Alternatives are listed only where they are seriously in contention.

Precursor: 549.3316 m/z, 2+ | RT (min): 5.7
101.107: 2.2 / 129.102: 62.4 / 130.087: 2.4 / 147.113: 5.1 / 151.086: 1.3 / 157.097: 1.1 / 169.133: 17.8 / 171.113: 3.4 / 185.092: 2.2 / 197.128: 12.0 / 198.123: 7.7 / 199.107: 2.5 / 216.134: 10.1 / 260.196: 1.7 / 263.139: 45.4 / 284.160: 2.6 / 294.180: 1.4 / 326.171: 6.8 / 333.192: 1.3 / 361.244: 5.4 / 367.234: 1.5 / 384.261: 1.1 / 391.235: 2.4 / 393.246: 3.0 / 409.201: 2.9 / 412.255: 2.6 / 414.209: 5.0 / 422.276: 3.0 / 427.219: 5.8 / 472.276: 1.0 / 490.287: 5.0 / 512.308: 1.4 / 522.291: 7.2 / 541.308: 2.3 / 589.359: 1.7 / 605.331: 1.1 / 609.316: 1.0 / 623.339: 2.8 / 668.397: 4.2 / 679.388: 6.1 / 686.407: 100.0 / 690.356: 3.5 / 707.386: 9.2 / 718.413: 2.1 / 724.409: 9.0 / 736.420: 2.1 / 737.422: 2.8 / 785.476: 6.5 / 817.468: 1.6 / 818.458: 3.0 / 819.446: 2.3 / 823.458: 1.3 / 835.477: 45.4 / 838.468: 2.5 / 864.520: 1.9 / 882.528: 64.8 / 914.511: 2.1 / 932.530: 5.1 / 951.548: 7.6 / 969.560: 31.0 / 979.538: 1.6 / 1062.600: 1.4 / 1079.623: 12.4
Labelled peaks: y6+ at 686.41, y8+ at 882.53, y1-H2O+ at 129.10, y9+ at 969.56, internal PV-CO at 169.13, internal PV at 197.13, b2+ at 216.13, b2-H2O+ at 198.12, b9+ at 951.55, internal PVPVE at 522.29, internal PVE at 326.17, y7+ at 785.48, internal PVET at 427.22, y3+ at 361.24, y1+ at 147.11, y4+ at 490.29, y6-H2O+ at 668.40, y7++ at 393.25, internal PVPVET at 623.34, b7+ at 737.42, b4+ at 412.26, internal SPV at 284.16, b8+ at 838.47, b2-NH3+ at 199.11, y1-NH3+ at 130.09, a1+ at 101.11, internal SP at 185.09, y8-H2O+ at 864.52, y5+ at 589.36, y2+ at 260.20, internal PVP at 294.18, internal SP-CO at 157.10, a4+ at 384.26, y4-H2O+ at 472.28
What it could be:
#1 KSPVPVETLK, probability 0.99
Chemical formula: C50H88N12O15
Calculated mass: 1096.6492 Da
Precursor error: -0.5 ppm
Bond coverage: 9 of 9
Measured neutral mass: 1096.649 Da
Stretches of unproven order: none

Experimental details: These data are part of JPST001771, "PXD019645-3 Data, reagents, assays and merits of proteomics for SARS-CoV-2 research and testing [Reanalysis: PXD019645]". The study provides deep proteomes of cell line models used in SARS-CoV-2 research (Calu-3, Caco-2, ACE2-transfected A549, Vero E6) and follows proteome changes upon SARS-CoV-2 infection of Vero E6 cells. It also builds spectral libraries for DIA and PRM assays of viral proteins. The sample: material: cells. The digestion used trypsin. Data were collected on Orbitrap Fusion Lumos.